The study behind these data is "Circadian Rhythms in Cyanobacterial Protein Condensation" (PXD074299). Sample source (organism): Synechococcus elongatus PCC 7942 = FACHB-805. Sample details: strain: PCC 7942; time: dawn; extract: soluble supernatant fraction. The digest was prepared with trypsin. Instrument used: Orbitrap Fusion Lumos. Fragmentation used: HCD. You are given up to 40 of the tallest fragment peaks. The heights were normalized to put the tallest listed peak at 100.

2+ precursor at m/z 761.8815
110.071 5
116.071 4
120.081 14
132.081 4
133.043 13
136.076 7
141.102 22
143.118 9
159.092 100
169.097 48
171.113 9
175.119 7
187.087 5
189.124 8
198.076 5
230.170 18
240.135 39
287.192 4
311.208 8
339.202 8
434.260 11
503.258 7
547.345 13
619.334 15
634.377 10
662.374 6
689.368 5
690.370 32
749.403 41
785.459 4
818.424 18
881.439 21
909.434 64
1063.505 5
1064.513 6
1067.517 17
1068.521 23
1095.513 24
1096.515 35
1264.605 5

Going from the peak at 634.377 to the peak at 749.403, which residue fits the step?
Subtraction gives 115.026, which matches the residue mass of aspartate (D) (115.027).

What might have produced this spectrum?
#1 (+229.16)-GFLSDC(+57.02)WPAAVA - near certain

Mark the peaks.
- y(2)+, 189.124
- b(1)+, 287.192
- b(2)+, 434.260
- b(3)+, 547.345
- b(4)+, 634.377
- b(5)+, 749.403
- b(6)+, 909.434
- b(7)+, 1095.513
- y(2)-H2O+, 171.113
- a(6)+, 881.439
- a(7)+, 1067.517
- internal-PA-CO, 141.102
- internal-PA, 169.097
- internal-PAA, 240.135
- internal-PAAV, 339.202
- imm F, 120.081
- imm C(cam), 133.043
- imm W, 159.092
- intact tag, 230.170